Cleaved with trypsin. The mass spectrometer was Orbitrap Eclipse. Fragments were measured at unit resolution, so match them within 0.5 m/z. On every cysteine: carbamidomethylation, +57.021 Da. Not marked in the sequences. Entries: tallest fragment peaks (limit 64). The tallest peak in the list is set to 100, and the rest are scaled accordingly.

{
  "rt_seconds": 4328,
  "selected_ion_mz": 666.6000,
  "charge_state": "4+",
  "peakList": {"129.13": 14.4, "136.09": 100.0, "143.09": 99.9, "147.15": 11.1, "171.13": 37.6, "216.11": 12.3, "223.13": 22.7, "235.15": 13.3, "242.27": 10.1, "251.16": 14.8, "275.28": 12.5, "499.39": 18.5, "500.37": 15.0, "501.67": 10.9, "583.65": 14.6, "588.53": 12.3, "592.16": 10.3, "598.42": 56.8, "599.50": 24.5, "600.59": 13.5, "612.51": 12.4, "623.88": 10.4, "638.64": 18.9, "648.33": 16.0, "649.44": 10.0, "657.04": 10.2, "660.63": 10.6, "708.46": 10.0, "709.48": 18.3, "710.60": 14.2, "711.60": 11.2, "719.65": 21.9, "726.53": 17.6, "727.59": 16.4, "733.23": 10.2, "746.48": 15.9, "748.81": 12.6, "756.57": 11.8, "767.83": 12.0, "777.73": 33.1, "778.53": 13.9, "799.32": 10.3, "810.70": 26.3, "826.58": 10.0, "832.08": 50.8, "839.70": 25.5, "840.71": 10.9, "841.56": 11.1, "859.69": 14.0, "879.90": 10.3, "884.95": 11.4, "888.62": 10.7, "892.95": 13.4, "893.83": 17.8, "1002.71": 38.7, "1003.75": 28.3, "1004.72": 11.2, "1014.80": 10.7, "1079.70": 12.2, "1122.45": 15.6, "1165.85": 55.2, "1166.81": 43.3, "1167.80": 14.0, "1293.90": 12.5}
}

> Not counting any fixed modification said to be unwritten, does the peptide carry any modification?
Affirmative: oxidation on M13.

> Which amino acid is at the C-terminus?
Lysine, i.e. K.

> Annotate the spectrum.
y1-H2O 129.13; imm Y 136.09; a2 143.09; y1 147.15; b2 171.13; y2 275.28; y9(2+) 583.65; y5 598.42; y5+i 599.50; y6-NH3 709.48; y19(3+) 719.65; y6 726.53; y12(2+) 777.73; y7 839.70; y7+i 840.71; y8 1002.71; y8+i 1003.75; y17(2+) 1014.80; y20(2+) 1122.45; y21(2+) or y9 1165.85; y10 1293.90

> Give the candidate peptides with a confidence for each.
AVYSSGASKGDSM[+15.9949]LQYYLQPLLKK
Assignment confidence: high